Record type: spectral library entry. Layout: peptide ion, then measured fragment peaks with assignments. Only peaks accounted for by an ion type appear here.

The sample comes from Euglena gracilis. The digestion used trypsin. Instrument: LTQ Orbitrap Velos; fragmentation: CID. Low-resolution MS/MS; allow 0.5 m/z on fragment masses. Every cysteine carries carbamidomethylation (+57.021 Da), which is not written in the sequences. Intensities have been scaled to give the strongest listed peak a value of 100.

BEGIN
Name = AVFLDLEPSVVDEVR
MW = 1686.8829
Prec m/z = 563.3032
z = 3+
m/e              intensity [%]    annotation
==================================================
274.25           3                y2
309.21           9                y5++
318.18           6                b3
358.82           2                y6++
403.27           6                y3
431.33           5                b4
450.85           100              y8++
486.90           2                b9++
506.33           5                y9-H2O++
515.43           11               y9++
518.28           41               y4
519.40           4                y4 isotope
527.43           37               b10-H2O++
617.38           51               y5
618.46           16               y5 isotope
629.27           6                y11++
659.34           13               b6
660.42           3                b6 isotope
685.86           7                y12++
716.48           6                y6
750.62           33               y13-H2O++
759.60           42               y13++
788.42           33               b7
789.39           8                b7 isotope
803.52           4                y7
882.55           6                y8-H2O
900.55           15               y8
901.53           5                y8 isotope
954.62           10               b9-H2O
955.63           3                b9-H2O isotope
972.56           6                b9
973.63           2                b9 isotope
1053.62          2                b10-H2O
1071.64          12               b10
1072.68          4                b10 isotope
END
How sure: near certain